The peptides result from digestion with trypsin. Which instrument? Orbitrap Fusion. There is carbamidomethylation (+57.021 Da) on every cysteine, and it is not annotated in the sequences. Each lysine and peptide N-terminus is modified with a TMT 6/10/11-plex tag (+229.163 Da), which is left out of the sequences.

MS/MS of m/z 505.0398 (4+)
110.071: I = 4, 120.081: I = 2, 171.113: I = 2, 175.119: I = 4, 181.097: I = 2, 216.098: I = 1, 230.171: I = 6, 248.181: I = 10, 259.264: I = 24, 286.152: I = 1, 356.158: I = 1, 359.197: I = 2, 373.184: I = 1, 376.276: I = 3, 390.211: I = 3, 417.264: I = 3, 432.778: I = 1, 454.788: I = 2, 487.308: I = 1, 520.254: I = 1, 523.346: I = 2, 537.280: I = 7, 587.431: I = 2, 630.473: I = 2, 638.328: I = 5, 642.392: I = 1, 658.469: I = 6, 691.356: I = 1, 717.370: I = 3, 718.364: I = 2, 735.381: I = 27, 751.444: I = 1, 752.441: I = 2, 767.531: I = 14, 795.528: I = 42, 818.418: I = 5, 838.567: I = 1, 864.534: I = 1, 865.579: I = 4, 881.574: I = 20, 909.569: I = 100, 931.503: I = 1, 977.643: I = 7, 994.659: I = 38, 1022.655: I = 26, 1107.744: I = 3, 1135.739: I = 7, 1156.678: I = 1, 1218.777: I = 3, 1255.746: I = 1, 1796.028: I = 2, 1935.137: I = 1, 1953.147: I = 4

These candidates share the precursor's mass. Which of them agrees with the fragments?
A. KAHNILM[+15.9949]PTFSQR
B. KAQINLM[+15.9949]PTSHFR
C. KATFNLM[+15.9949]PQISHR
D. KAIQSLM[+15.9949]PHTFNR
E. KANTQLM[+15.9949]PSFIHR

The answer is KAHNILM[+15.9949]PTFSQR, option A. Ion types: b and y; matched: 11 for A, 3 for B, 3 for C, 4 for D and 3 for E.

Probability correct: 0.99
Explained peaks:
ion	m/z
immonium H	110.071
immonium F	120.081
y_1	175.119
internal SQ	216.098
tag ion	230.171
y_2-NH3	286.152
y_3-NH3	373.184
y_3	390.211
y_4-NH3	520.254
y_4	537.280
b_1	587.431
a_2	630.473
y_5	638.328
b_2	658.469
y_6-H2O	717.370
y_6	735.381
a_3	767.531
b_3	795.528
y_7-CH4SO	818.418
a_4	881.574
b_4	909.569
y_8-CH4SO	931.503
a_5	994.659
b_5	1022.655
a_6	1107.744
b_6	1135.739
b_7-CH4SO	1218.777